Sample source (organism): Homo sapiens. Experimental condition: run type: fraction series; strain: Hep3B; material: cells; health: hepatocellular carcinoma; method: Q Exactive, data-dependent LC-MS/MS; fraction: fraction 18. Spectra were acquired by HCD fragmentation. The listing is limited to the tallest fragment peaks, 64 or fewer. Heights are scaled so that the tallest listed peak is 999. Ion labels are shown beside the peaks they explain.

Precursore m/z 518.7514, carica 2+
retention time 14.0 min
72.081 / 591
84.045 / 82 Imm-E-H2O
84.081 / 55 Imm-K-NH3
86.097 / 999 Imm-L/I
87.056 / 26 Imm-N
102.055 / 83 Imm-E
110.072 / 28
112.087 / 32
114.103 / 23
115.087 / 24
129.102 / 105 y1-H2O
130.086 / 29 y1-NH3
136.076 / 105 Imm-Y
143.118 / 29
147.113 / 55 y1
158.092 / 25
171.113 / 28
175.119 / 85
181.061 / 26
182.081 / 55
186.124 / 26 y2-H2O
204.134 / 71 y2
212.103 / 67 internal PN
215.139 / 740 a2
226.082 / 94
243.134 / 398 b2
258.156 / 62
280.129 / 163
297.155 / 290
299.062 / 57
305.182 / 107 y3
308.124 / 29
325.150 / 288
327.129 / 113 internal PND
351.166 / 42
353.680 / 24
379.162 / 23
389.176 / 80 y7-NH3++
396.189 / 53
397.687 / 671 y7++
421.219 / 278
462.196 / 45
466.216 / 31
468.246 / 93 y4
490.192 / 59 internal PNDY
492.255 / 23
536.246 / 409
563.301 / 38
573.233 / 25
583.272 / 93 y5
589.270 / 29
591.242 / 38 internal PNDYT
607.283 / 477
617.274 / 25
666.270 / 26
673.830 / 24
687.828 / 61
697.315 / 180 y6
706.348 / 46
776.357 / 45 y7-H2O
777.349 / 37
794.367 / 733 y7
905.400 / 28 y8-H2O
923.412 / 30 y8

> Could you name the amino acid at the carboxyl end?
That is lysine (K).

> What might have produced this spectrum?
IEPNDYTGK
Chance of being right: 0.99